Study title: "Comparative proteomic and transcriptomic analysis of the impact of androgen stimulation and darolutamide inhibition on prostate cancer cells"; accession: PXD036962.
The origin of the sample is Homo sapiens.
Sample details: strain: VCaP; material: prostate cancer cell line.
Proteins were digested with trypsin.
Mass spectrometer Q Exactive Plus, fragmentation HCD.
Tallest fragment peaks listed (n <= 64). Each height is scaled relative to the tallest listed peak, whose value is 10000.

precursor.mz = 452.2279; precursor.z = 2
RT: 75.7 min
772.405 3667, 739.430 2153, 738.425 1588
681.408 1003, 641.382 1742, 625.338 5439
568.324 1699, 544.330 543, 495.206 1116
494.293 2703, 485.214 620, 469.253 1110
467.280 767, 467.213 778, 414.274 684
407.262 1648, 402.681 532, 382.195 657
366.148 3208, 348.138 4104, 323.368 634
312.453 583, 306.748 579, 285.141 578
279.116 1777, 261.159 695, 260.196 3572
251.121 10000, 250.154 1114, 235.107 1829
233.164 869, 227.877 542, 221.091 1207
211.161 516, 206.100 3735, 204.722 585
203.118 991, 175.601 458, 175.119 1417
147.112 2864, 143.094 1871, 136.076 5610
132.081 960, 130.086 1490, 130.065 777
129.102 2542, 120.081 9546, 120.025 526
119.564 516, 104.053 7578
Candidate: MFMSFLK
Assignment confidence: 99%
Next best: none found
PTMs: none
Chemical formula: C43H66N8O9S2
Intensity explained: 62%
Cleavages seen: 6 of 6
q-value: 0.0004
Taxon: Homo sapiens
Stretches of unproven order: none
Fragment assignments: 147.112 y1, 260.196 y2, 407.262 y3, 494.293 y4, 625.338 y5, 772.405 y6, 279.116 b2, 129.102 y1-H2O, 130.086 y1-NH3, 251.121 a2, 233.164 FL-CO internal, 235.107 SF internal, 261.159 FL internal, 348.138 FMS-H2O internal, 366.148 FMS internal, 104.053 imm M, 120.081 imm F
Probable co-eluting peptide: YGLVFFR [z=2] - 175.119 y1, 221.091 b2, 469.253 y3, 568.324 y4, 681.408 y5, 738.425 y6